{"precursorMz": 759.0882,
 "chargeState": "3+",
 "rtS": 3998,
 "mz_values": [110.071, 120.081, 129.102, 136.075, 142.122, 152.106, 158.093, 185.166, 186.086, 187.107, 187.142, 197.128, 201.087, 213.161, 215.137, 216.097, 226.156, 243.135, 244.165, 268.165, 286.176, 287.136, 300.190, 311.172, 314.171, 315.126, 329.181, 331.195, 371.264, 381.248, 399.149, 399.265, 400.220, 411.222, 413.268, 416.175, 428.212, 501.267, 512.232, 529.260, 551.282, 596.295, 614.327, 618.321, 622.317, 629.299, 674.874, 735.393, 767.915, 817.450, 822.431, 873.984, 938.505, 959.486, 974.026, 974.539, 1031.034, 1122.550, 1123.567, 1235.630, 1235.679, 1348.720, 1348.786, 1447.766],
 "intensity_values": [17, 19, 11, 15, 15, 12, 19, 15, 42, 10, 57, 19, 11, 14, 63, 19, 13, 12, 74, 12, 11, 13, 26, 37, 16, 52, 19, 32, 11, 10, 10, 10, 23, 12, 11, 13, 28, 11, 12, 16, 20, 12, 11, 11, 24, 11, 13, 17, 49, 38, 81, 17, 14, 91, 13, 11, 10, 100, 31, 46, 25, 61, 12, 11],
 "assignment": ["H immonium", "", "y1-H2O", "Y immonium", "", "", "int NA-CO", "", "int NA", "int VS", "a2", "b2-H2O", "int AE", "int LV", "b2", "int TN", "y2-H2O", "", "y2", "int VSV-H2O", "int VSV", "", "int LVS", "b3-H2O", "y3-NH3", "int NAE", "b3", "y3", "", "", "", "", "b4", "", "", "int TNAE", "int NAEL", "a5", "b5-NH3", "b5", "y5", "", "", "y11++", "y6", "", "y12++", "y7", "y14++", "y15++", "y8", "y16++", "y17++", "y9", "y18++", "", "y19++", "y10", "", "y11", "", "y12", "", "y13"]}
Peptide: LTNAELVSVLLYHSLAGYSPK
ID confidence: 0.99
Alternatives: none found
Modified residues: none
Formula: C105H167N25O31
Calculated mass: 2274.2260 Da
Mass error: +7.4 ppm
Matched intensity: 83%
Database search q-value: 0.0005
Neutral mass: 2274.243 Da
Order not shown by the fragments: L1-T2, G17-Y18, P20-K21

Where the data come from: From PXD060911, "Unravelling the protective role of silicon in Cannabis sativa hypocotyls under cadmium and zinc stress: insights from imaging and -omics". Derived from Cannabis sativa. Recorded for this sample: material: hypocotyl; treatment: cadmium + silicon. Digested with trypsin. Peptides were fragmented with CID and the spectra were recorded on TripleTOF 6600.